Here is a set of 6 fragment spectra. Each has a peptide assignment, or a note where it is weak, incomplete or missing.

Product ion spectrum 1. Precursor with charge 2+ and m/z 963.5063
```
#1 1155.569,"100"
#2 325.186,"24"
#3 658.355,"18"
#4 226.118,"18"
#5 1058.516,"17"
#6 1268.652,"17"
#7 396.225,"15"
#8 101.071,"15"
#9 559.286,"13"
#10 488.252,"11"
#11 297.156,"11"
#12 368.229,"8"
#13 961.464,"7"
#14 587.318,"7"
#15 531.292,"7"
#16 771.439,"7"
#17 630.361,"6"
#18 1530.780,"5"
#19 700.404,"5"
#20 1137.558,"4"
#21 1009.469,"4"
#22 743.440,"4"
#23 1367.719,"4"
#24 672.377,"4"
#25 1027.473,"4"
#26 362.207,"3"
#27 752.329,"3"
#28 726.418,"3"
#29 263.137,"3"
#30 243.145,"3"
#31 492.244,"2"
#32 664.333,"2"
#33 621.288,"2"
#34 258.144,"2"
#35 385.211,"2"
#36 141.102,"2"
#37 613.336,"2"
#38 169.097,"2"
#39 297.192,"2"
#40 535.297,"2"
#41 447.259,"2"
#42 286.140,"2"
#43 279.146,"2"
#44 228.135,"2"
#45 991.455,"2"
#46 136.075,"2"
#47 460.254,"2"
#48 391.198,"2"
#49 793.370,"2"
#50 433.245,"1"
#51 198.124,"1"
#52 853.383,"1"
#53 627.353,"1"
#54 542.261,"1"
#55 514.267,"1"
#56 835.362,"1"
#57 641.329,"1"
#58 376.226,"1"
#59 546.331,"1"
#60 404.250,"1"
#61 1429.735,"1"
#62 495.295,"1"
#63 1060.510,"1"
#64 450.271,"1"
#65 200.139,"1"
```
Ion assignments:
101.07 imm(Q)
136.08 imm(Y)
141.10 a2
169.10 b2
198.12 int(PQ-CO)
200.14 int(QV-CO)
226.12 int(PQ)
228.14 int(QV)
258.14 int(TK[+27.9949])
263.14 int(VY)
279.15 b3-H2O
297.16 b3
325.19 int(PQV)
362.21 int(VYV)
368.23 a4
376.23 int(YVL)
391.20 int(QVY)
396.23 b4
404.25 y3
488.25 int(PQVY)
492.24 int(PPPAE)
531.29 a5
542.26 b5-NH3
559.29 b5
587.32 int(PQVYV)
621.29 int(PPPAEE)
630.36 a6
641.33 b6-NH3
658.36 b6
664.33 y5
700.40 int(PQVYVL)
743.44 a7
771.44 b7
793.37 y6
961.46 y8
1058.52 y9
1137.56 y10-H2O
1155.57 y10
1268.65 y11
1367.72 y12
1530.78 y13
Potential peptides:
  APQVYVLPPPAEEMTK[+27.9949]K (moderate)

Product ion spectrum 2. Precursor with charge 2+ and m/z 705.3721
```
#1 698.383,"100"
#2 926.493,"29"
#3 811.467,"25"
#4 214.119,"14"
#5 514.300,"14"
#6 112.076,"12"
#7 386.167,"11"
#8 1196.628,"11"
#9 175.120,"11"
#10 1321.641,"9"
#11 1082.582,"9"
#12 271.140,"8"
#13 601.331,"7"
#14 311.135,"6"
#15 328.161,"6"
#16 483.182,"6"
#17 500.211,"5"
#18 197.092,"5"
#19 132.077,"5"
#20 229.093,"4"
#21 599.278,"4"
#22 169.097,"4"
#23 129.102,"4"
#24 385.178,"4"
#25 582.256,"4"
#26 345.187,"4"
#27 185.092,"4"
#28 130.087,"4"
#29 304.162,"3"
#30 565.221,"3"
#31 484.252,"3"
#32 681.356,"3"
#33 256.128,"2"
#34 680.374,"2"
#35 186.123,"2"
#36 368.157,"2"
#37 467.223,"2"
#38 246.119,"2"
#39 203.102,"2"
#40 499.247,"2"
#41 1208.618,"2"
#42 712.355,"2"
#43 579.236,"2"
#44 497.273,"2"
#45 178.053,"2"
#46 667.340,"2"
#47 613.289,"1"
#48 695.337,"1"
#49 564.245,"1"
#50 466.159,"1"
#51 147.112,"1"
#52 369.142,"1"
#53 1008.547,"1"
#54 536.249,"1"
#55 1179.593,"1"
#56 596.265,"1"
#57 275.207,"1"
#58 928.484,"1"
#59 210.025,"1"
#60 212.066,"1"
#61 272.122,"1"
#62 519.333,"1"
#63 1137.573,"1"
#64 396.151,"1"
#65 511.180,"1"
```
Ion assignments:
175.12 y1
185.09 int(PS)
186.12 a2
197.09 b2-NH3
214.12 b2
229.09 int(NN)
271.14 int(NK[+27.9949])
272.12 int(K[+27.9949]D)
304.16 y2
311.14 b3-NH3
328.16 b3
386.17 int(NK[+27.9949]D)
467.22 b4-NH3
484.25 b4
497.27 y4-NH3
499.25 int(NK[+27.9949]DL)
500.21 int(NNK[+27.9949]D)
514.30 y4
582.26 b5-NH3
599.28 b5
601.33 y5
680.37 y6-H2O
681.36 y6-NH3
695.34 b6-NH3
698.38 y6
811.47 y7
926.49 y8
1082.58 y9
1179.59 y10-NH3
1196.63 y10
Potential peptides:
  VNNK[+27.9949]DLPSPIER (high)
Mods: formylation on K4
Share of listed intensity explained: 77%
Residues the ladder does not order: V1-N2, P9-I10

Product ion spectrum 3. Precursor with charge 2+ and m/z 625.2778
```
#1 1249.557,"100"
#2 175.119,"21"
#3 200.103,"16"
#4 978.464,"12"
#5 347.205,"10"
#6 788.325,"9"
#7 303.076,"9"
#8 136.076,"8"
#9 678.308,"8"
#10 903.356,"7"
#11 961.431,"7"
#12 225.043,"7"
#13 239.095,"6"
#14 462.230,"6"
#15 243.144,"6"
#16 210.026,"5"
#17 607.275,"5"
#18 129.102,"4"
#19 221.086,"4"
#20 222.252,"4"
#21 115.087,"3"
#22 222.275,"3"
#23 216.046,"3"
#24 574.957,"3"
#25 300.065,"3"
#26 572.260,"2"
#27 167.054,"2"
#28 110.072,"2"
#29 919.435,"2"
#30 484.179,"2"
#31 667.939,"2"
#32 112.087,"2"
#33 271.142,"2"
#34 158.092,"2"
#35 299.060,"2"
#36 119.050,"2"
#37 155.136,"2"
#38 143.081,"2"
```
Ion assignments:
112.09 imm(R-NH3)
158.09 y1-NH3
175.12 y1
347.21 y3
462.23 y4
678.31 y6
788.33 b7
903.36 b8
1249.56 prec
Potential peptides:
  M[+15.9949]NS[-18.0106]LQTDDTAR (high)
Mods: oxidation on M1 and dehydration on S3
Share of listed intensity explained: 56%
Residues the ladder does not order: M1-Q5, T6-D7, T9-A10

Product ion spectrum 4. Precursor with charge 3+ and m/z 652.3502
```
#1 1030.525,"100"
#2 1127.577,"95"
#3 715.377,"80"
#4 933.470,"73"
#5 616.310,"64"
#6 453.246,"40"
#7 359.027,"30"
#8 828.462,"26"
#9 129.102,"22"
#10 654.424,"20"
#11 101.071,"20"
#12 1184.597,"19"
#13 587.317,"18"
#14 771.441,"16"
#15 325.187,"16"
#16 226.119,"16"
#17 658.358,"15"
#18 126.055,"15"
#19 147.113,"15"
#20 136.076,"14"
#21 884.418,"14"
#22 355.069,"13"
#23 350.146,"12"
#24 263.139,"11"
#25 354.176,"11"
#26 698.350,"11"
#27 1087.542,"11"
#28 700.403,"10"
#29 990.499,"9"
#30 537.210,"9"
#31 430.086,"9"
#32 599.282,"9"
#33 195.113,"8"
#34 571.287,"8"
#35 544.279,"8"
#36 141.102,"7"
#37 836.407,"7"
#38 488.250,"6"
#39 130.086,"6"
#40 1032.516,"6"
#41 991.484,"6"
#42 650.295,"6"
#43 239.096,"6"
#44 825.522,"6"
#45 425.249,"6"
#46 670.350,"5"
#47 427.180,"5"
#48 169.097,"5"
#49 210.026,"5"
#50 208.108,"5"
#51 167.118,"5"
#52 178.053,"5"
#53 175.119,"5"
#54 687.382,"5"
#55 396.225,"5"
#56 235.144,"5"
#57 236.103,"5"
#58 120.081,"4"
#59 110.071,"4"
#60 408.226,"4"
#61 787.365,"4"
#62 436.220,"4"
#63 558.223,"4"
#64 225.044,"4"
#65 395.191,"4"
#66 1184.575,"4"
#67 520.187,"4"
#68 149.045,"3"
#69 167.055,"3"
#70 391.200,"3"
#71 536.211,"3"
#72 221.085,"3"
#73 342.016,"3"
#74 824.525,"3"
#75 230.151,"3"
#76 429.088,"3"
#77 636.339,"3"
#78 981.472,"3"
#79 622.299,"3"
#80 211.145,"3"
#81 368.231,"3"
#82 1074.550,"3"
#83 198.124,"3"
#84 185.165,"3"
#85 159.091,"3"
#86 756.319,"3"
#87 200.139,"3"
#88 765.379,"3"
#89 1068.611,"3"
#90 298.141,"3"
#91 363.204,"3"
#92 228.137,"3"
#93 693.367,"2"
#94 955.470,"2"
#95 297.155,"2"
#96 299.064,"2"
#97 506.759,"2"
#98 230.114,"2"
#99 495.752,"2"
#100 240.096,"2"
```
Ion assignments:
101.07 a1
129.10 y1-H2O
130.09 y1-NH3
136.08 imm(Y)
141.10 int(PA-CO)
147.11 y1
167.12 int(PP-CO)
169.10 int(PA)
195.11 int(PP)
198.12 a2
208.11 b2-H2O
211.15 int(LP)
226.12 b2
230.15 int(TK)
235.14 int(VY-CO)
263.14 int(VY)
298.14 int(PAE)
325.19 int(PQV)
354.18 b3
363.20 int(PPPA)
391.20 int(QVY)
395.19 int(PPAE)
425.25 a4
427.18 int(PAEE)
436.22 b4-NH3
453.25 b4
488.25 int(PQVY)
506.76 y9-H2O^2
558.22 int(PAEEM)
587.32 int(PQVYV)
599.28 b5-NH3
616.31 b5
636.34 y5
687.38 a6
698.35 b6-NH3
700.40 int(PQVYVL)
715.38 b6
765.38 y6
828.46 b7
933.47 y8
1030.53 y9
1127.58 y10
Potential peptides:
  [+57.0215]-APQVYVLPPPAEEMTKK (moderate)

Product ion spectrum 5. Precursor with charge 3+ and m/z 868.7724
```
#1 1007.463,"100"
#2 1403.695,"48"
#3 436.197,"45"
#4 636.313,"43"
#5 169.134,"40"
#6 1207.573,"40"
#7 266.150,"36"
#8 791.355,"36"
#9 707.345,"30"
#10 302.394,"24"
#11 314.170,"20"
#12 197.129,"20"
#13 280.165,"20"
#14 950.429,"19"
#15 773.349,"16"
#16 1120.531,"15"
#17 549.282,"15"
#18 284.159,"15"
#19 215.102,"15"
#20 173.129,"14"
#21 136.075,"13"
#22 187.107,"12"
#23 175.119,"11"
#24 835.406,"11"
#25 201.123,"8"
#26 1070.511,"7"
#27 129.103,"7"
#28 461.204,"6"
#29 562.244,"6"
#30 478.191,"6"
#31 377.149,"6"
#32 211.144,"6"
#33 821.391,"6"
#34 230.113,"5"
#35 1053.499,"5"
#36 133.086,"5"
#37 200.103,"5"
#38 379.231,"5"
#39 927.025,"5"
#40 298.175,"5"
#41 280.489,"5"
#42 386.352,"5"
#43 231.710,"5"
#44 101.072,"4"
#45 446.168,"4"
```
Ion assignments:
101.07 imm(Q)
169.13 int(PV-CO)
173.13 int(LS-CO)
175.12 y1
187.11 a2
197.13 int(PV)
200.10 int(QA)
201.12 int(LS)
211.14 int(PL)
215.10 b2
230.11 int(TQ)
266.15 int(PVS-H2O)
280.17 int(PLS-H2O)
284.16 int(PVS)
298.18 int(PLS)
314.17 b3
377.15 int(M[+15.9949]TQ)
436.20 y3
461.20 b4
549.28 y4
562.24 b5
636.31 y5
707.35 y6
773.35 b7-H2O
791.36 b7
835.41 y7
950.43 y8
1007.46 y9
1070.51 b10-H2O
1120.53 y10
1207.57 y11
1403.70 y13
Potential peptides:
  DVVM[+15.9949]TQTPLSLPVSLGDQASISC[+71.0371]R (moderate)

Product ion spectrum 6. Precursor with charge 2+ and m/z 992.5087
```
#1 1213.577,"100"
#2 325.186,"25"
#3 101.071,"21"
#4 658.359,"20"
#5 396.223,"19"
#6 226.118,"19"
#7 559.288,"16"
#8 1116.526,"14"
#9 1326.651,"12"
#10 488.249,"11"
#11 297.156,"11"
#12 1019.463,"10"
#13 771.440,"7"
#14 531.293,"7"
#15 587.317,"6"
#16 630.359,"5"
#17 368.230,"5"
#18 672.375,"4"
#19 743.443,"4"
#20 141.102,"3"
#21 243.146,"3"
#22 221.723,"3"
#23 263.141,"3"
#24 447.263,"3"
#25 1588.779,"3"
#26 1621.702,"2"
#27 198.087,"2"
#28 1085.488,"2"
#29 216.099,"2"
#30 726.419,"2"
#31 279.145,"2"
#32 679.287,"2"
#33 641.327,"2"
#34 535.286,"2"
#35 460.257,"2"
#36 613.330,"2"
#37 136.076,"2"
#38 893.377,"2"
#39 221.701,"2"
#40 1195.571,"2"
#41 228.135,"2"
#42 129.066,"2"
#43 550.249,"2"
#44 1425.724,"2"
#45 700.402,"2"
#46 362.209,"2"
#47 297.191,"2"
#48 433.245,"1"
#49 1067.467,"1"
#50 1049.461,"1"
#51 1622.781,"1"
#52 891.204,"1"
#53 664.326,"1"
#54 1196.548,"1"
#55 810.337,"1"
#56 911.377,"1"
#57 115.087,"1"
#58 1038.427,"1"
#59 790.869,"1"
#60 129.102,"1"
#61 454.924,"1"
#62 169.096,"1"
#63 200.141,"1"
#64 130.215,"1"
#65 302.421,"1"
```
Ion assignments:
101.07 imm(Q)
129.10 y1-H2O
136.08 imm(Y)
141.10 a2
169.10 b2
200.14 int(QV-CO)
226.12 int(PQ)
228.14 int(QV)
279.15 b3-H2O
297.16 b3
325.19 int(PQV)
362.21 int(VYV)
368.23 a4
396.22 b4
488.25 int(PQVY)
531.29 a5
535.29 y4
550.25 y9-NH3^2
559.29 b5
587.32 int(PQVYV)
630.36 a6
641.33 b6-NH3
658.36 b6
664.33 y5
679.29 int(PPPEEE)
700.40 int(PQVYVL)
743.44 a7
771.44 b7
1019.46 y8
1116.53 y9
1195.57 y10-H2O
1196.55 y10-NH3
1213.58 y10
1326.65 y11
1425.72 y12
1588.78 y13
Potential peptides:
  APQVYVLPPPEEEMTK[+27.9949]K (high)
Mods: formylation on K16
Share of listed intensity explained: 86%
Residues the ladder does not order: A1-P2, P10-E12, M14-K17

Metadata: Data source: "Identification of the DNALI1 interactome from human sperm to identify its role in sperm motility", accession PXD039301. Organism(s): Homo sapiens. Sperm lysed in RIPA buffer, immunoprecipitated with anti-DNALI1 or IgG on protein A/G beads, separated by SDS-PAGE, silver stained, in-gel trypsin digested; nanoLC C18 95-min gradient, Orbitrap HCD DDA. Digested with trypsin. Note that the instrument was Orbitrap Fusion. These are deconvoluted peaks, so an ion of higher charge, the precursor included, can appear at its 1+ m/z.